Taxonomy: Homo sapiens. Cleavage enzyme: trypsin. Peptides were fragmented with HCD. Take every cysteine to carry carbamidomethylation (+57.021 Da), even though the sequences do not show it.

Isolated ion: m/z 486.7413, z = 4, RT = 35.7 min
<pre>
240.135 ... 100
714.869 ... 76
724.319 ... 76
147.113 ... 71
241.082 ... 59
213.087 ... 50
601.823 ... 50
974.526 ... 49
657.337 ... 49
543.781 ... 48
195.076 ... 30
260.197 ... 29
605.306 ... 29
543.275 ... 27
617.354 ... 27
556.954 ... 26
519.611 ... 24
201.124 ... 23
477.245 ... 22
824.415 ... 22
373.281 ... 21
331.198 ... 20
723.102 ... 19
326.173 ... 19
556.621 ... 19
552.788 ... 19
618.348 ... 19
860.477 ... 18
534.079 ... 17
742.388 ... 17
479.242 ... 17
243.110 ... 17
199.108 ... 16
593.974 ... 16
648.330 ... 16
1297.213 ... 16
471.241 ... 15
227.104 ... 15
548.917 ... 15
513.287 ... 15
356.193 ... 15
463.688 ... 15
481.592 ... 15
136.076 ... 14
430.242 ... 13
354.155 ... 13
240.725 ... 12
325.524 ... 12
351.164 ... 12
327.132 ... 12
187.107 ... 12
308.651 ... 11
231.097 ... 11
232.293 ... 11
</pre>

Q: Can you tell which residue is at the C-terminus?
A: Lysine [K].

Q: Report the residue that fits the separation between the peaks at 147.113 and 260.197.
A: gap=113.084; residue=leucine or isoleucine (L/I); residue mass=113.084

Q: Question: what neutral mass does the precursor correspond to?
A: 1942.936 Da, which is the difference m/z − 1.00728 multiplied by 4.

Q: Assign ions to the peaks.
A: 147.113 -> y1 +K; 260.197 -> y2 +L; 373.281 -> y3 +L; 617.354 -> y5 +ED; 860.477 -> y7 +DK; 974.526 -> y8 +N; 601.823 -> y10++ +VE; 714.869 -> y12++ +PE; 519.611 -> y13+++ +K; 479.242 -> y8-NH3++; 543.275 -> y9-H2O++; 543.781 -> y9-NH3++; 657.337 -> y11-H2O++; 241.082 -> b2-H2O; 724.319 -> b6-H2O; 231.097 -> a2; 199.108 -> int PE-CO; 227.104 -> int PE; 326.173 -> int PEV

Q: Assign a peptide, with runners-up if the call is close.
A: EEEKPEVENDKEDLLK
Reliability: 99%